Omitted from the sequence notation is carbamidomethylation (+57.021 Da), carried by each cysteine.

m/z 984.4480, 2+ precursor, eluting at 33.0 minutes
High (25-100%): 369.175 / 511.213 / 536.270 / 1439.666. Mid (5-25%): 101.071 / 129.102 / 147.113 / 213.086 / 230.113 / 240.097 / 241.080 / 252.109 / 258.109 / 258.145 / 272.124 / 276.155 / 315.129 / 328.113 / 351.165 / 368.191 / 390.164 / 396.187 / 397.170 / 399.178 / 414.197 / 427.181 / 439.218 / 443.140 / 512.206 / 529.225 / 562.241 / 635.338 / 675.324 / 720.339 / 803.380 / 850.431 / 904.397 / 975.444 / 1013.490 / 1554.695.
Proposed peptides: {"QEGVDPDDVYSQVPYEK": "99%"}
PTMs: none; Formula: C86H126N20O33; Calculated monoisotopic mass: 1966.8796 Da; Precursor mass error: +0.9 ppm; Bonds covered: 11 of 16; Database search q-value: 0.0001; Stretches of unproven order: Q1-E2, P6-V9, S11-Q12
Marked peaks:
mz,ion
101.071,a1
129.102,y1-H2O
147.113,y1
213.086,int(DP)
230.113,a2
240.097,b2-H2O
241.080,b2-NH3
258.109,b2
258.145,y2-H2O
272.124,int(GVD)
276.155,y2
315.129,b3
328.113,int(DPD)
369.175,int(GVDP)
390.164,int(PYE)
396.187,b4-H2O
397.170,b4-NH3
414.197,b4
427.181,int(VDPD)
439.218,y3
443.140,int(DPDD)
511.213,b5-H2O
529.225,b5
536.270,y4
635.338,y5
720.339,y12^2
850.431,y7
975.444,precursor-H2O^2
1013.490,y8
1439.666,y12
1554.695,y13

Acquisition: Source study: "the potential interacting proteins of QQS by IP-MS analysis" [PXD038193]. Organism: Arabidopsis thaliana. Experimental condition: material: anthers; time: flower stage 12-15; genotype: wild type; extract: anti-FLAG immunoprecipitation. The digesting enzyme was trypsin. Peptides were fragmented with HCD and the spectra were recorded on LTQ.